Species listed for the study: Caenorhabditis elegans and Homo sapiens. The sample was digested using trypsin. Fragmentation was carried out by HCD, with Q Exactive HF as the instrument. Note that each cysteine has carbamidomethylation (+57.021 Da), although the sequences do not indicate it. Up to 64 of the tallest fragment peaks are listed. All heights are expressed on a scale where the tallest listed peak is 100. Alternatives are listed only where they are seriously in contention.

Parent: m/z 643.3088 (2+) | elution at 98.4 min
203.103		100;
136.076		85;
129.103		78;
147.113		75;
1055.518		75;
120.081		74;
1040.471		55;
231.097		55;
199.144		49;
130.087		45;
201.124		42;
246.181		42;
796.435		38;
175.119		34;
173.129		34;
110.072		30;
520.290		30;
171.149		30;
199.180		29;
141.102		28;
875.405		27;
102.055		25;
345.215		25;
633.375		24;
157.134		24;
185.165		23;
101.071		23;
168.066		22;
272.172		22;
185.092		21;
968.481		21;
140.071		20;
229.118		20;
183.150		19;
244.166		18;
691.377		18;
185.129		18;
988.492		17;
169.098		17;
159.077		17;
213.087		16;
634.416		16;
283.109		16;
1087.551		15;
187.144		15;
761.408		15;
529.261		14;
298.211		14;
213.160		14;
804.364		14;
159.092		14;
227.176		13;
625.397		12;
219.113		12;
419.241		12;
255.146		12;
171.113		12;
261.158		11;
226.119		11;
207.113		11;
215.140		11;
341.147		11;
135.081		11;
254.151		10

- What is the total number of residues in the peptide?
  Peptide length = 11 residues.

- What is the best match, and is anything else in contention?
  TESGDYLTFPR (prob. 0.99)

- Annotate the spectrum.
  102.055  E immonium
120.081  F immonium
136.076  Y immonium
175.119  y1
203.103  a2
213.087  b2-H2O
231.097  b2
255.146  y2-NH3
272.172  y2
419.241  y3
520.290  y4
633.375  y5
796.435  y6
968.481  y8
1055.518  y9
Probably co-isolated: VVVIAADQEWR, charge 2, m/z 643.35; its peaks: b2 199.144, b3 298.211, y6 804.364, y7 875.405, y8 988.492, y9 1087.551